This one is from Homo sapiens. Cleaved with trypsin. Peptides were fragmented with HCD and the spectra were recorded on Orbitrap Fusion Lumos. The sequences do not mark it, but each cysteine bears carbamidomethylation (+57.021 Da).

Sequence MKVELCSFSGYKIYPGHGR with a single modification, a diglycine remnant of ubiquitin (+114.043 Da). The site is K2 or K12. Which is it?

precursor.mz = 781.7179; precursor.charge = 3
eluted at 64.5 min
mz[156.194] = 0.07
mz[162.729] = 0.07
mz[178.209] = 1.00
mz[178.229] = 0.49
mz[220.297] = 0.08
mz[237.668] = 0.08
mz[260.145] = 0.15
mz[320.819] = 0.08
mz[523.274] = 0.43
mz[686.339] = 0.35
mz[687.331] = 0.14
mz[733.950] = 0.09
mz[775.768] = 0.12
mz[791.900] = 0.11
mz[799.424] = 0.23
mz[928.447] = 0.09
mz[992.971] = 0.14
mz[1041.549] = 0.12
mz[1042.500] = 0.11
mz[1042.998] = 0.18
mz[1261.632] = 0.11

A fit to b2 at 260.145, y16++ at 992.971 and y8 at 1041.549 is obtained with K12 and not with K2. So it is K12: MKVELCSFSGYK[GG]IYPGHGR.

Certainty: 0.99
Annotation: 523.274 is y5, 686.339 is y6, 799.424 is y7, 1042.998 is y17++ iso1, 260.145 is b2, 992.971 is y16++, 1041.549 is y8, 1042.500 is y17++, 791.900 is y13++, 1261.632 is y10, 928.447 is y15++